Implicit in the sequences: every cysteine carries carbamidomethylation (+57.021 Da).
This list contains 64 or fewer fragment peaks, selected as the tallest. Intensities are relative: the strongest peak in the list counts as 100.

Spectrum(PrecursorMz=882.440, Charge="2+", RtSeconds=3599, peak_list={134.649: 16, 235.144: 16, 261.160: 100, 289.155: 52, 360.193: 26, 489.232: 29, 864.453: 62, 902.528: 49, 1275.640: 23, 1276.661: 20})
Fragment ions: [(1275.640, "y10"), (289.155, "b2"), (360.193, "b3"), (489.232, "b4"), (261.160, "a2")]
Best candidate: [Delta:H(2)C(2)]-YVAEIEKEKEENEK
Match confidence: about even

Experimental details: The sample was sourced from Homo sapiens. Sample details: strain: HCT116; material: cells; genotype: PSMD6-EGFP-3xFLAG knock-in (homozygous); treatment: formaldehyde cross-linking 0.2%; extract: anti-FLAG pull-down, FLAG peptide elution. The protease here was trypsin. MS2 spectra: HCD, acquired on Q Exactive.